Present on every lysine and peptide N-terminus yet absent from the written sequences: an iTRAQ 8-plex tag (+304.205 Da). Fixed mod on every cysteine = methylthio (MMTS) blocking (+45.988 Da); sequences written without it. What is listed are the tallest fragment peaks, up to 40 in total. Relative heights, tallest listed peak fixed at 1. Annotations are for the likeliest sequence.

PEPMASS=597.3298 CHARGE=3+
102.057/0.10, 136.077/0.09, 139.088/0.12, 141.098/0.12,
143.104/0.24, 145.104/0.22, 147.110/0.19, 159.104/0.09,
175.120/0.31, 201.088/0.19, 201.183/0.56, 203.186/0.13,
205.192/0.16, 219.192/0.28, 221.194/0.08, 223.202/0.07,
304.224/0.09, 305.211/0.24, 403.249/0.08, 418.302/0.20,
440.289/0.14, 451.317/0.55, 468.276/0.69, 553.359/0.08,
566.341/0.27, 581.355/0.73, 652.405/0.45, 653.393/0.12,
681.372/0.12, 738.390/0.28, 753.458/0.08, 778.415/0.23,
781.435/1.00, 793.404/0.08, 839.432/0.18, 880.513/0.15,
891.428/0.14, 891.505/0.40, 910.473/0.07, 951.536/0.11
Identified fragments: 451.317 y1, 566.341 y2, 681.372 y3, 738.390 y4, 839.432 y5, 910.473 y6, 468.276 b1, 581.355 b2, 652.405 b3, 781.435 b4, 880.513 b5, 951.536 b6, 440.289 a1, 553.359 a2, 136.077 imm Y, 305.211 tag ion
Ranked matches:
#1 YLAEVATGDDK, probability 99%
PTMs: only the fixed ones
Monoisotopic mass: 1788.9719 Da
Error: -2.4 ppm
Share of listed intensity explained: 55%
Bond coverage: 10 of 10
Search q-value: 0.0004
From protein: 14-3-3 protein sigma (SFN, P31947)
Location: 130-140
Neutral mass: 1788.968 Da
Residues whose order the peaks leave open: none

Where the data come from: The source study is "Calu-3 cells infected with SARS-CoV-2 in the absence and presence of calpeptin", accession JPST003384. Organism: Homo sapiens. The sample: strain: Calu-3; material: cells. The protein sample was treated with trypsin for digestion. What were the spectra measured on? TripleTOF 5600.